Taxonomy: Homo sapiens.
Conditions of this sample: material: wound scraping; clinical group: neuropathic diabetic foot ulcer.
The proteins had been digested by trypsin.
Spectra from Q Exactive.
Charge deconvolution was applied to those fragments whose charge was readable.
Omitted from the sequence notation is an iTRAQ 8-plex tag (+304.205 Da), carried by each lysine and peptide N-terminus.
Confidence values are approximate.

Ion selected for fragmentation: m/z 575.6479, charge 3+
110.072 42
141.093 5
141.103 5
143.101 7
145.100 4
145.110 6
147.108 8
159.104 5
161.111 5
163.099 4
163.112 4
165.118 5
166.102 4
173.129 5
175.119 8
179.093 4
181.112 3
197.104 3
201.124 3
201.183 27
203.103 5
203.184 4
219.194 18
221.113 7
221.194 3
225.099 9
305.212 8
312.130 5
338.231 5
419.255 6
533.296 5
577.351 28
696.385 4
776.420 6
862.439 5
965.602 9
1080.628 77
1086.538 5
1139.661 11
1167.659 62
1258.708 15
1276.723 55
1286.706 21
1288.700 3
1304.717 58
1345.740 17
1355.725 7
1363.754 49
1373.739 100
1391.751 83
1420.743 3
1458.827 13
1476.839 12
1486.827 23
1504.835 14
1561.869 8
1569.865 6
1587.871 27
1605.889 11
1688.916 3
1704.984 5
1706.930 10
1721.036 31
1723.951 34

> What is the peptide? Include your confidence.
  NNKDSHSLTT (confident, 99%)

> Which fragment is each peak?
H immonium (110.07), int(SL-CO) (173.13), int(SH-CO) (197.10), int(SL) (201.12), y2-H2O+ (203.10), y2+ (221.11), int(SH) (225.10), tag ion (305.21), int(SHS) (312.13), b1+ (419.26), b2+ (533.30), b7++ (696.39), b3+ (965.60), b4+ (1080.63), a5+ (1139.66), b5+ (1167.66), a6+ (1276.72), b6-H2O+ (1286.71), b6+ (1304.72), a7+ (1363.75), b7-H2O+ (1373.74), b7+ (1391.75), a8+ (1476.84), b8-H2O+ (1486.83), b8+ (1504.84), b9-H2O+ (1587.87), b9+ (1605.89)

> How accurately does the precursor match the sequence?
The m/z calculates to 575.6511, so the error is -5.5 ppm.